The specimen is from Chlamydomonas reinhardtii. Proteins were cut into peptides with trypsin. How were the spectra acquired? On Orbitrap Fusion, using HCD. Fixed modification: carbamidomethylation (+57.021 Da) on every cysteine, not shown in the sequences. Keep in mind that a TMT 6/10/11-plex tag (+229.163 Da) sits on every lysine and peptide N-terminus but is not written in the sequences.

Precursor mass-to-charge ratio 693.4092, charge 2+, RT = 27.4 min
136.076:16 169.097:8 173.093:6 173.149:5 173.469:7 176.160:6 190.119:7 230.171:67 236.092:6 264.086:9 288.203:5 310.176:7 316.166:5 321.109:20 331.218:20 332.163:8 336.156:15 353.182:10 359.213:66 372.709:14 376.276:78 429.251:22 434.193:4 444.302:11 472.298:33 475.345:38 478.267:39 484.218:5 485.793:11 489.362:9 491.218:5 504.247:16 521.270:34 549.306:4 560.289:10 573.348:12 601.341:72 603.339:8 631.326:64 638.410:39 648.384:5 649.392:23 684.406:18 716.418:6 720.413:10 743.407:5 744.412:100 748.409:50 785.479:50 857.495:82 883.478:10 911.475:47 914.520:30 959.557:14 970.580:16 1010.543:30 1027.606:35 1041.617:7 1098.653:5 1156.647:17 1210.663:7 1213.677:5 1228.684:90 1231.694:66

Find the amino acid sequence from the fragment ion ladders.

For the precursor at m/z 693.4092 in charge state 2+, the neutral mass is 1384.804 Da.

Take water plus a proton (19.018) as the start and read the y series from the C-terminus:
y1 376.276: +357.258 = K(+229.16)
y2 475.345: +99.069 = V
y3 638.410: +163.065 = Y
y4 785.479: +147.069 = F
y5 914.520: +129.041 = E
y6 1027.606: +113.086 = L/I
Remaining mass between the last y ion and MH+: 358.21 = E with the terminal +229.16

b ladder from the N-terminus, baseline proton = 1.007:
b1 359.213: +358.206 = E with the terminal +229.16
b2 472.298: +113.085 = L/I
b3 601.341: +129.043 = E
b4 748.409: +147.068 = F
b5 911.475: +163.066 = Y
b6 1010.543: +99.068 = V
Delta mass, final b ion to full peptide (MH+ minus water): 357.26 = K(+229.16)

The spectrum matches ELEFYVK, whose calculated mass is 1384.801 Da. Caveat: nothing in these steps tells L from I.

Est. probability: 0.99
Peak identities: 136.076 Y immonium, 230.171 tag ion, 331.218 a_1, 359.213 b_1, 376.276 y_1, 444.302 a_2, 472.298 b_2, 475.345 y_2, 573.348 a_3, 601.341 b_3, 638.410 y_3, 684.406 precursor-H2O^2, 720.413 a_4, 748.409 b_4, 785.479 y_4, 883.478 a_5, 911.475 b_5, 914.520 y_5, 1010.543 b_6, 1027.606 y_6